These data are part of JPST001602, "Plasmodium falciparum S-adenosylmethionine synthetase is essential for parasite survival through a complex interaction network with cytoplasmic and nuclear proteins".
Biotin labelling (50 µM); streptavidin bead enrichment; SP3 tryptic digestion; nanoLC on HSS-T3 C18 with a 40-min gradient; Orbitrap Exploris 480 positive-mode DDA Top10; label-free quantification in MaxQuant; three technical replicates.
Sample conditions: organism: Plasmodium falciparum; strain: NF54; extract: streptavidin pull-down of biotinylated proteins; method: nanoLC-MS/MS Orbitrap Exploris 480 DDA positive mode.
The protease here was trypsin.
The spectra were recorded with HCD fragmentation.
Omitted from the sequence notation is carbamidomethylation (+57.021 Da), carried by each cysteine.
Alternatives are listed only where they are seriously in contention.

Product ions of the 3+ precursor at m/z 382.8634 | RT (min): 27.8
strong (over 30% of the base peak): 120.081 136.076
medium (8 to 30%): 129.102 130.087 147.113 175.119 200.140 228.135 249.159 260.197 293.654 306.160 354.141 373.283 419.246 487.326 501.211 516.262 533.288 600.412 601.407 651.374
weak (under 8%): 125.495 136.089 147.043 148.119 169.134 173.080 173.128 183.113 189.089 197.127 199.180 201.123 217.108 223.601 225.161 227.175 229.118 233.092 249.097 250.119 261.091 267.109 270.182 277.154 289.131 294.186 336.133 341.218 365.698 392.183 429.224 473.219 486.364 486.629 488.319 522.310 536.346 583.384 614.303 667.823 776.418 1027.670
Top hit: SEHFLNLMR
Confidence: 99%
Precursor error: +2.8 ppm
Peak assignments: 120.081: Imm-F; 175.119: y1; 189.089: a2; 289.131: y2-NH3; 306.160: y2; 336.133: b3-H2O; 341.218: internal LNL; 354.141: b3; 419.246: y3; 473.219: a4; 501.211: b4; 516.262: y4-NH3; 533.288: y4; 776.418: y6-NH3